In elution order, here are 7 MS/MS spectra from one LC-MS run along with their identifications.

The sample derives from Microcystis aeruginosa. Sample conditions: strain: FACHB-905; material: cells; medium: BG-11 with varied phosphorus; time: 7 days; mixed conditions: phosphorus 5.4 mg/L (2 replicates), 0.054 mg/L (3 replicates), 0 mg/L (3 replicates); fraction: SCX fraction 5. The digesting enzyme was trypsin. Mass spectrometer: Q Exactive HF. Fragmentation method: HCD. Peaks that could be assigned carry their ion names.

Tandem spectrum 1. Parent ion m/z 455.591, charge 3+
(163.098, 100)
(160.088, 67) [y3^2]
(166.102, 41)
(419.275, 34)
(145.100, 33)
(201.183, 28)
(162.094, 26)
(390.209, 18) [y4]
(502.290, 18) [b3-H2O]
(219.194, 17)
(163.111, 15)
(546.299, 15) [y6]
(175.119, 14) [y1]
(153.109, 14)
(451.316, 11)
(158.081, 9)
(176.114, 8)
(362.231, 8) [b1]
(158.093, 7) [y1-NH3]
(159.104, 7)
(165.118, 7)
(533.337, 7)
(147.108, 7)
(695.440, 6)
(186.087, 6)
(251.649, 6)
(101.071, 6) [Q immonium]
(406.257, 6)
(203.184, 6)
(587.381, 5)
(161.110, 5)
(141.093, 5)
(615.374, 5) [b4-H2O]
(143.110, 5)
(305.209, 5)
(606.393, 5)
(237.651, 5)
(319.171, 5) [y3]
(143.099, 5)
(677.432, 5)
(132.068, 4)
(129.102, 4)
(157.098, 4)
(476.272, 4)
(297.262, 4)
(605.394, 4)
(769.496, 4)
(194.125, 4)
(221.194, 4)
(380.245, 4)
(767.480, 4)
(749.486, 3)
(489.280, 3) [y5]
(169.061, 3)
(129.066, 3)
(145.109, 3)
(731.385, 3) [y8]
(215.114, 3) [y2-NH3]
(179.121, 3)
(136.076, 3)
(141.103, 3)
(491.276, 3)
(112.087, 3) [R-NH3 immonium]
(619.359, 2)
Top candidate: [iTRAQ8plex]-GTGIGQGVASGR at M+1 (confidence 0.99)
Mods: an iTRAQ 8-plex tag on the N-terminus
Theoretical neutral mass: 1362.7522 Da
Matched intensity: 26%
Bonds covered: 7 of 11
Species: Microcystis aeruginosa

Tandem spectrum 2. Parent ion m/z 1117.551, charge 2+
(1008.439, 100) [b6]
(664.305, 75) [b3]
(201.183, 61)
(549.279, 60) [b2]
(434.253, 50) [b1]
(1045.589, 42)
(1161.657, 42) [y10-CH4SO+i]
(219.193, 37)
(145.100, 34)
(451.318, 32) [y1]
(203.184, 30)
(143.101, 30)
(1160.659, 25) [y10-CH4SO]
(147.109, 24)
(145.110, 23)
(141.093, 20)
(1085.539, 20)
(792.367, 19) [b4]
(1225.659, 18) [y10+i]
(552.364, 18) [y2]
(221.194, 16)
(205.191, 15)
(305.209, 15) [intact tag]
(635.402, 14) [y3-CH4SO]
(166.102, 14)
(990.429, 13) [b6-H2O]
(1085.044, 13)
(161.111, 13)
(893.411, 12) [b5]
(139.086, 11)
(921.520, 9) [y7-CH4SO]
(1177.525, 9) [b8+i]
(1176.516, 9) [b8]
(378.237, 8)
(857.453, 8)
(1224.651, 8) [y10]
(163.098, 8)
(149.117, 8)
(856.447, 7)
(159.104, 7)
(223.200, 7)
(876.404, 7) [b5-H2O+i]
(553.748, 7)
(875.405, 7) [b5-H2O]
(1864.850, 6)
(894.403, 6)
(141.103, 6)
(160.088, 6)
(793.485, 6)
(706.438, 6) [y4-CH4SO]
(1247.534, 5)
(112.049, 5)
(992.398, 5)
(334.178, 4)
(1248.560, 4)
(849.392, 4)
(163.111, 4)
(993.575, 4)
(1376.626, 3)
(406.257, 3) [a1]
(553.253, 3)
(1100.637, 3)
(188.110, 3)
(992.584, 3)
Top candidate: [iTRAQ8plex]-EDDQTDPAAGASAM[Oxidation]TK[iTRAQ8plex] at M+2 (confidence 0.99)
Mods: an iTRAQ 8-plex tag on the N-terminus, oxidation on M14 and an iTRAQ 8-plex tag on K16
Theoretical neutral mass: 2231.0837 Da
Matched intensity: 50%
Bonds covered: 9 of 15
Species: Microcystis aeruginosa

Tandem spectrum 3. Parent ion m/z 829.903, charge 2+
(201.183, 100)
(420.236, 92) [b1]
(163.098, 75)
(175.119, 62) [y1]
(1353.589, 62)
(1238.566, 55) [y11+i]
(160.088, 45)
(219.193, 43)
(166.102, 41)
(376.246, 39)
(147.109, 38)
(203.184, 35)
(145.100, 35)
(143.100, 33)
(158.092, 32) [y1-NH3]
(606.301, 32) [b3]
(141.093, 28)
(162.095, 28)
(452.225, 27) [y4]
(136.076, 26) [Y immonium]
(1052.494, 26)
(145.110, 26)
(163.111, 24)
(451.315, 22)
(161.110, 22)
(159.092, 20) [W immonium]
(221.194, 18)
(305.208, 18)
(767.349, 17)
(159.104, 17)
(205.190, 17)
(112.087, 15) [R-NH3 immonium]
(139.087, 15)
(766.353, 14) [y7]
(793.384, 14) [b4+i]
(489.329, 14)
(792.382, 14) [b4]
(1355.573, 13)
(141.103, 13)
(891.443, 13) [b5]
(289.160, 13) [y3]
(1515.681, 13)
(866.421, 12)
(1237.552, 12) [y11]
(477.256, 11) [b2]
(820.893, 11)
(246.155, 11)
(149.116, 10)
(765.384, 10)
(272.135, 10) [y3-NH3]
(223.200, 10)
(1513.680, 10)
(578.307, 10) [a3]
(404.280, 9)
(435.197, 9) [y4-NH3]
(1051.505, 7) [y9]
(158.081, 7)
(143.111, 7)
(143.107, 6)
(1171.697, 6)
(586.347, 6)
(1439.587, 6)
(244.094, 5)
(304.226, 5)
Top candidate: [iTRAQ8plex]-DGEWVANEYGGR at M+2 (confidence 0.99)
Mods: an iTRAQ 8-plex tag on the N-terminus
Theoretical neutral mass: 1655.7847 Da
Matched intensity: 33%
Bonds covered: 8 of 11
Species: Microcystis aeruginosa

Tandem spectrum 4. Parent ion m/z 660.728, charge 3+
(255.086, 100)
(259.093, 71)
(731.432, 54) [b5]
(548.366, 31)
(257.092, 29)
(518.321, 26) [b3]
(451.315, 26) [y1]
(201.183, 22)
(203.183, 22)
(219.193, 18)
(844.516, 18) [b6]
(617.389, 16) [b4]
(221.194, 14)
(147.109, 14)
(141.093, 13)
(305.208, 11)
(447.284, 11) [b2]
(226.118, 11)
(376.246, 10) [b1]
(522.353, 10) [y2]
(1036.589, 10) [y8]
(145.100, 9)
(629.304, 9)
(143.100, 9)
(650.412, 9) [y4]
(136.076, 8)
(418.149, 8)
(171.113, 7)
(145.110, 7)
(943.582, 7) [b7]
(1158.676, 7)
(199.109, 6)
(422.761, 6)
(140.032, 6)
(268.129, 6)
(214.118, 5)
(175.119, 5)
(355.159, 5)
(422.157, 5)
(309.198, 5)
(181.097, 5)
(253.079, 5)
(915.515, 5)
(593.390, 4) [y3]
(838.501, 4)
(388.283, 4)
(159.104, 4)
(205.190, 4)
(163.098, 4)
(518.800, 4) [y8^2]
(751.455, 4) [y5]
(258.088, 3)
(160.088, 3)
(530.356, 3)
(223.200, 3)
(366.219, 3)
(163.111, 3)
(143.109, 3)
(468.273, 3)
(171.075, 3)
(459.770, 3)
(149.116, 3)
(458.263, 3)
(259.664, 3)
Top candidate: [iTRAQ8plex]-AAAVNIVPTSTGAAK[iTRAQ8plex] at M+1 (confidence 0.99)
Mods: an iTRAQ 8-plex tag on the N-terminus and an iTRAQ 8-plex tag on K15
Theoretical neutral mass: 1978.1672 Da
Matched intensity: 28%
Bonds covered: 12 of 14
Species: Microcystis aeruginosa

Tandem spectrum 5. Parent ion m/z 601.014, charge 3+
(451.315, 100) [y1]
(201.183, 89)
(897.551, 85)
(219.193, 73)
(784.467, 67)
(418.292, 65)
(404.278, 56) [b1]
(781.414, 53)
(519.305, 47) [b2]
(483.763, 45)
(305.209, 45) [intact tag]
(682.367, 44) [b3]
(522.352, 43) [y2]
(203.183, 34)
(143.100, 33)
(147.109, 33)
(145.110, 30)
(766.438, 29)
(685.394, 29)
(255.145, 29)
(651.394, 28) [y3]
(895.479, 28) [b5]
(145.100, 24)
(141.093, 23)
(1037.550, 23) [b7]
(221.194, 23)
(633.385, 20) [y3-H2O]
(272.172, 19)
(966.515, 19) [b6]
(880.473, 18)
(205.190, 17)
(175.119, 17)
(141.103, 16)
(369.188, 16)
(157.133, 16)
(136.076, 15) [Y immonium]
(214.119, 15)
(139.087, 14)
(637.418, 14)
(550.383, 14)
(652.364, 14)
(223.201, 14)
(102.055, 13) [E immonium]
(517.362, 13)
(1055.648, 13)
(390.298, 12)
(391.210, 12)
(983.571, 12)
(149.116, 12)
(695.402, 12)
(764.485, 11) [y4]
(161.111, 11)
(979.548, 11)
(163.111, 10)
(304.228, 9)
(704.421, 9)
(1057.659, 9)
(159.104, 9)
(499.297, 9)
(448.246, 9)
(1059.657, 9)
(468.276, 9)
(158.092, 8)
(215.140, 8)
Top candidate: [iTRAQ8plex]-VN[Deamidated]YVNAAIEAK[iTRAQ8plex] (confidence 0.99)
Mods: an iTRAQ 8-plex tag on the N-terminus, deamidation on N2 and an iTRAQ 8-plex tag on K11
Theoretical neutral mass: 1800.0243 Da
Matched intensity: 30%
Bonds covered: 9 of 10
Species: Microcystis aeruginosa

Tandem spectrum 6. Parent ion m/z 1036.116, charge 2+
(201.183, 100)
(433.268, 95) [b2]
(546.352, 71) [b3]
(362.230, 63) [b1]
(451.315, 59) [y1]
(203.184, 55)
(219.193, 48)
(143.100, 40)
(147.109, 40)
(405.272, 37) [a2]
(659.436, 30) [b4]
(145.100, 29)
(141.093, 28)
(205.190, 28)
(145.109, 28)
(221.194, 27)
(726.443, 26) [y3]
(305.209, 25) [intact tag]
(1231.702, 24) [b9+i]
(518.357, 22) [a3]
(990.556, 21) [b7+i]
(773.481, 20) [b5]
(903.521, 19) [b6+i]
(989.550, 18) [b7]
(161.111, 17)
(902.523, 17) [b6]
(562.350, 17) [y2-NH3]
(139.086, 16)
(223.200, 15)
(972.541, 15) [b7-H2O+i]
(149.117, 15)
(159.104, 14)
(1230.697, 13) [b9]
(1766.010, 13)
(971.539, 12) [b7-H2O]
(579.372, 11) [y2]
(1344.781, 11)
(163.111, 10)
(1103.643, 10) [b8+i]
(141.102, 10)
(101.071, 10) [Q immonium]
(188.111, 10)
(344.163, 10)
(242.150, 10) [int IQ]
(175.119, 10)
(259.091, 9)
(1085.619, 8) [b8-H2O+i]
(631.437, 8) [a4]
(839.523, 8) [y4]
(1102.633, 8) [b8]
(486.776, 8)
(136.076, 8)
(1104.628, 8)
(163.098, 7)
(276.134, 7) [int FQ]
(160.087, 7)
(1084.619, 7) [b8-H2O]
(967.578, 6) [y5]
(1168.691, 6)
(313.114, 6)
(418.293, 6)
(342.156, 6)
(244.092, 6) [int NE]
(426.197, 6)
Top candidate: [iTRAQ8plex]-GALLNESIQIFQK[iTRAQ8plex] at M+2 (confidence 0.99)
Mods: an iTRAQ 8-plex tag on the N-terminus and an iTRAQ 8-plex tag on K13
Theoretical neutral mass: 2068.2142 Da
Matched intensity: 52%
Bonds covered: 12 of 12
Species: Microcystis aeruginosa

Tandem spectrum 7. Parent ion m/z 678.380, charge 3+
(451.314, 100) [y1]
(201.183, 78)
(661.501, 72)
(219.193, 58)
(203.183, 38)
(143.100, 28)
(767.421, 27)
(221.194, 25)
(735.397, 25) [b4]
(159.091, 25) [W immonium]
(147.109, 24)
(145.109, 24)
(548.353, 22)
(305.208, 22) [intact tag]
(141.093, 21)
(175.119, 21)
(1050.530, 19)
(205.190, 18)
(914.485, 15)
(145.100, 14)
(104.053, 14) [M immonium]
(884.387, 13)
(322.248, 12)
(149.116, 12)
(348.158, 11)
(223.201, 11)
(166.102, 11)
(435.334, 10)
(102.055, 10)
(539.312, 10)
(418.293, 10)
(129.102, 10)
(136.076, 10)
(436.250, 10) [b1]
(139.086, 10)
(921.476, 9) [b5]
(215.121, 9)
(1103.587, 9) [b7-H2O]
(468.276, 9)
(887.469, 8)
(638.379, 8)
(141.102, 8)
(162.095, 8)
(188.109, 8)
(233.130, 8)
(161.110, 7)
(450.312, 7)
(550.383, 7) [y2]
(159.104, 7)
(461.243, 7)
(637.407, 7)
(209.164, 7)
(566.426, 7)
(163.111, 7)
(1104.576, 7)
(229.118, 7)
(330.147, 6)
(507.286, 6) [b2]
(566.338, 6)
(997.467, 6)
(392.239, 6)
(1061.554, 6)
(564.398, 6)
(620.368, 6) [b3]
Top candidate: [iTRAQ8plex]-MALDWLSMAASVK[iTRAQ8plex] at M+2 (confidence 0.99)
Mods: an iTRAQ 8-plex tag on the N-terminus and an iTRAQ 8-plex tag on K13
Theoretical neutral mass: 2030.1154 Da
Matched intensity: 22%
Bonds covered: 7 of 12
Species: Microcystis aeruginosa